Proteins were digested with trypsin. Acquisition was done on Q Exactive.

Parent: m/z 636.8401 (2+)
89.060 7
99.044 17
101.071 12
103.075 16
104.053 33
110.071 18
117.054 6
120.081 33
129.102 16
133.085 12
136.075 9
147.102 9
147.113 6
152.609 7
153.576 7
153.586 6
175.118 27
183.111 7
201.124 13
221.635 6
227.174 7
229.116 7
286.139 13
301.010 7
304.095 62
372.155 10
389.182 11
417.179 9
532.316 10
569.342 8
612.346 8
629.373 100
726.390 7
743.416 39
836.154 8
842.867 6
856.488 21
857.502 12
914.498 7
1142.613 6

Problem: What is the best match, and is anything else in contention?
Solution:
1. MGDLLNPPLFR | almost certain

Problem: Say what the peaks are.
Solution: y5 629.373 | b3 304.095 | y6 743.416 | imm M 104.053 | imm F 120.081 | y1 175.118 | y7 856.488 | internal DL-28 201.124 | internal GDL 286.139 | a4 389.182 | y4 532.316 | b4 417.179 | y5-17 612.346 | y6-17 726.390 | internal LL 227.174 | internal DL 229.116

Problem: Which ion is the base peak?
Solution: m/z 629.373 is assigned as y5, that is, the last 5 residues (PPLFR), charge 1+.